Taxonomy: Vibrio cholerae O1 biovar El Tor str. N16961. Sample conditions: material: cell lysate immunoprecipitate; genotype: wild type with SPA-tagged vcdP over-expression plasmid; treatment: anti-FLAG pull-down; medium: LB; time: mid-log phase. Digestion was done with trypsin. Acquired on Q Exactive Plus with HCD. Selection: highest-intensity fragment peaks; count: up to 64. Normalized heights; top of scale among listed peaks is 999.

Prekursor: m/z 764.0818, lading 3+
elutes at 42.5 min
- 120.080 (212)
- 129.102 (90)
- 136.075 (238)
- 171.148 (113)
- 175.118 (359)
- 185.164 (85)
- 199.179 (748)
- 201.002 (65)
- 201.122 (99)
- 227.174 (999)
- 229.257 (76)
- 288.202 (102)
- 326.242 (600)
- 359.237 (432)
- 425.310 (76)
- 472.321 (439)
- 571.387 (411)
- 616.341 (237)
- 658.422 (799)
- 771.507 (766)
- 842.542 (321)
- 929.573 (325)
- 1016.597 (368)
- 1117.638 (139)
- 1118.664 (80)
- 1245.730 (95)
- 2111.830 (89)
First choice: IIVVGDFDADGATSSALSVLALR
Posterior probability: 0.99
Chemical formula: C101H168N26O34
Calculated mass: 2289.2216 Da
Matched intensity: 84%
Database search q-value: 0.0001
Protein: Single-stranded-DNA-specific exonuclease RecJ (VC_2417, Q9KPF1)
Species: Vibrio cholerae
Order not shown by the fragments: G5-T13
Fragment matches:
120.080 → F immonium
175.118 → y1
199.179 → a2
201.122 → internal LS
227.174 → b2
288.202 → y2
326.242 → b3
359.237 → y3
425.310 → b4
472.321 → y4
571.387 → y5
658.422 → y6
771.507 → y7
842.542 → y8
929.573 → y9
1016.597 → y10